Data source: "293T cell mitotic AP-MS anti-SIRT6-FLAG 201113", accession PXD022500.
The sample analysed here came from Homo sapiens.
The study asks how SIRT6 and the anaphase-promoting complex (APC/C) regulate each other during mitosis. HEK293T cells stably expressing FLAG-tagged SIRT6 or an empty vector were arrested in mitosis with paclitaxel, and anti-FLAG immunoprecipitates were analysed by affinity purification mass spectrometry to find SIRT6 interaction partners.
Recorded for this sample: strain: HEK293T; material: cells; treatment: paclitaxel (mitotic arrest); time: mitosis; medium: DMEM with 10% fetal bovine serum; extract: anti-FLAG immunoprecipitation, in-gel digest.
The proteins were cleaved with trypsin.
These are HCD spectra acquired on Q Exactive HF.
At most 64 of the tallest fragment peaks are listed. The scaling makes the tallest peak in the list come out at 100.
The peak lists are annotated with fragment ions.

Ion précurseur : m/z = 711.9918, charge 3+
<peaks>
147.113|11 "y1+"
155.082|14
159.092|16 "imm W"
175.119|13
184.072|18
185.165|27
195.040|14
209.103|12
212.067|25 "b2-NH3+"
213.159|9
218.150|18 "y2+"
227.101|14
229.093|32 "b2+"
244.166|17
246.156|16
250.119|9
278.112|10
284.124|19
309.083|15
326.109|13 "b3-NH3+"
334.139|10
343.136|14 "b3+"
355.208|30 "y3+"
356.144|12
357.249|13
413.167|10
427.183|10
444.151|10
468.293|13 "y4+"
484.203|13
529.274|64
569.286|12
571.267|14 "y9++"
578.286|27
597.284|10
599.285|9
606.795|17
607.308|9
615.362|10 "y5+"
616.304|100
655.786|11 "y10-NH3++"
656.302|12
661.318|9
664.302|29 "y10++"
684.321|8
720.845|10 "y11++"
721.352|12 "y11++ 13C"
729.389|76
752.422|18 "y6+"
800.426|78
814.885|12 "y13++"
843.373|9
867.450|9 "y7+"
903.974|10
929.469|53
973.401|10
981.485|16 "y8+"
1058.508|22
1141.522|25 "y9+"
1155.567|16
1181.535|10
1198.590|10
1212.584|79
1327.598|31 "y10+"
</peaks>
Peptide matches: {"NNNYSTIWC(cam)NDHFIHAK": "99%"}
Modified residues: carbamidomethylation on C9; Molecular formula: C94H132N28O28S; Monoisotopic mass: 2132.9487 Da; Explained intensity: 28%; Bond coverage: 14 of 16; From protein: Pre-mRNA-splicing factor ATP-dependent RNA helicase PRP16 (DHX38, Q92620); Protein positions: 1020-1036; Protein's organism: Homo sapiens; Residues the ladder does not order: S5-T6